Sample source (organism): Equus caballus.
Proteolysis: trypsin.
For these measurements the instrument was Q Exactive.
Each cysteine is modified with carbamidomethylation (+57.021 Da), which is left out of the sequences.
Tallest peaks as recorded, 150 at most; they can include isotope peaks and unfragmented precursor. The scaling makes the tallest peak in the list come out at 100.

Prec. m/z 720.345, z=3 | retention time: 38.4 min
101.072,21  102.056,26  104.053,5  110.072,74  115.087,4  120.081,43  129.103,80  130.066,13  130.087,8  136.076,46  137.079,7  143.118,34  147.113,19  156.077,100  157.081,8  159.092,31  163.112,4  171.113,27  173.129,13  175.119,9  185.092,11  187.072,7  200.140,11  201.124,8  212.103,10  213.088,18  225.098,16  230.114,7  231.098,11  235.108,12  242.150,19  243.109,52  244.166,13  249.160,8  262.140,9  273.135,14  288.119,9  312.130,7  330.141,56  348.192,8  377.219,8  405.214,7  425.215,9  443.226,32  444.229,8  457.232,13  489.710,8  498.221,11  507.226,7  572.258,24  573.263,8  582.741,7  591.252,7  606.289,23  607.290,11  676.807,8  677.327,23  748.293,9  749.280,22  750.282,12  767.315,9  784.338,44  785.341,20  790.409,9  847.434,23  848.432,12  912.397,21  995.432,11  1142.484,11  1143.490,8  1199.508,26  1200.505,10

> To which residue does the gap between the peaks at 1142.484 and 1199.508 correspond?
Gap 57.024: glycine (G), residue mass 57.021.

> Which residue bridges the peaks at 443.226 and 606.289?
Subtraction gives 163.063, which matches the residue mass of tyrosine (Y) (163.063).

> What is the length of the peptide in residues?
19 residues.

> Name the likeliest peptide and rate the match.
NWRDPDQTEGLGLAYLSSH [0.99]

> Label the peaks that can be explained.
101.07 (imm(Q)); 102.06 (imm(E)); 110.07 (imm(H)); 136.08 (imm(Y)); 137.08 (imm(Y) 13C); 143.12 (int. GL-CO); 156.08 (y1); 157.08 (y1 13C); 159.09 (imm(W)); 171.11 (int. GL); 173.13 (int. LS-CO); 185.09 (int. DP-CO); 187.07 (int. EG); 201.12 (int. LS); 212.10 (int. QT-H2O); 213.09 (int. DP); 225.10 (y2-H2O); 230.11 (int. QT); 231.10 (int. TE); 235.11 (int. AY); 242.15 (int. GLA); 243.11 (y2); 273.14 (a2); 288.12 (int. TEG); 312.13 (y3-H2O); 330.14 (y3); 348.19 (int. LAY); 405.21 (int. GLAY); 425.22 (y4-H2O); 443.23 (y4); 444.23 (y4 13C); 457.23 (b3); 498.22 (b8-H2O++); 507.23 (b8++); 572.26 (b4); 573.26 (b4 13C); 591.25 (b10-H2O++); 606.29 (y5); 607.29 (y5 13C); 677.33 (y6); 767.32 (b6-NH3); 784.34 (b6); 785.34 (b6 13C); 790.41 (y7); 847.43 (y8); 848.43 (y8 13C); 912.40 (b7); 995.43 (b8-H2O); 1142.48 (b9); 1143.49 (b9 13C); 1199.51 (b10); 1200.51 (b10 13C)

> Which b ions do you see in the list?
b3, b4, b6, b7, b8, b9 and b10.

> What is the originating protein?
Gelsolin (GSN, Q28372), residues 344 to 362.

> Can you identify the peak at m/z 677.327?
m/z: 677.327 | Ion: y6 | Description: the last 6 residues (AYLSSH), charge 1+